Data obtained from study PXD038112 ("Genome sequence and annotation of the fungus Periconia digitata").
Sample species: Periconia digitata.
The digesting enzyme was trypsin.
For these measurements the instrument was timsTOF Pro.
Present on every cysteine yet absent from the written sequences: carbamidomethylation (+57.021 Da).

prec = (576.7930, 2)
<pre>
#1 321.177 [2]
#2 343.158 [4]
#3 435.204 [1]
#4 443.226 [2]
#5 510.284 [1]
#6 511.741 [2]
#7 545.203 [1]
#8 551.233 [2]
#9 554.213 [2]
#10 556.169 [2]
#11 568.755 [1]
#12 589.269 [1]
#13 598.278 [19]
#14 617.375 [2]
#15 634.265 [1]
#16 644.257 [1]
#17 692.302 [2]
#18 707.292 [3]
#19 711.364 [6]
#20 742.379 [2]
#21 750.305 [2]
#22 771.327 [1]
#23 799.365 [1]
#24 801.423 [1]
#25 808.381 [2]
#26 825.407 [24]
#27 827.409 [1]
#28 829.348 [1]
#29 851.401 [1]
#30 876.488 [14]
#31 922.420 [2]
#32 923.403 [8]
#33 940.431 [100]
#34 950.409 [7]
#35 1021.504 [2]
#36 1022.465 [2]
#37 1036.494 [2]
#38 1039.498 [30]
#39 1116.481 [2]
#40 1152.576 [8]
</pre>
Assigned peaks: {"321.177": "y3", "598.278": "y5", "711.364": "y6", "825.407": "y7", "940.431": "y8", "1039.498": "y9", "808.381": "y7-NH3", "922.420": "y8-H2O", "923.403": "y8-NH3", "1022.465": "y9-NH3", "511.741": "y9-NH3 2+", "1152.576": "precursor", "343.158": "int(DNL)"}
Putative IDs:
  IVDNLYNSSK (99%)
Chemical formula: C50H81N13O18; Calculated mass: 1151.5823 Da; Error: -9.4 ppm; Bonds covered: 6 of 9; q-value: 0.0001; Protein: NAD-dependent epimerase/dehydratase domain-containing protein (PDIGIT_LOCUS1920, A0A9W4XKY6); Observed mass: 1151.571 Da; Cleavage: one end was not made by the enzyme; Order taken from the database: Y6-N7, S8-K10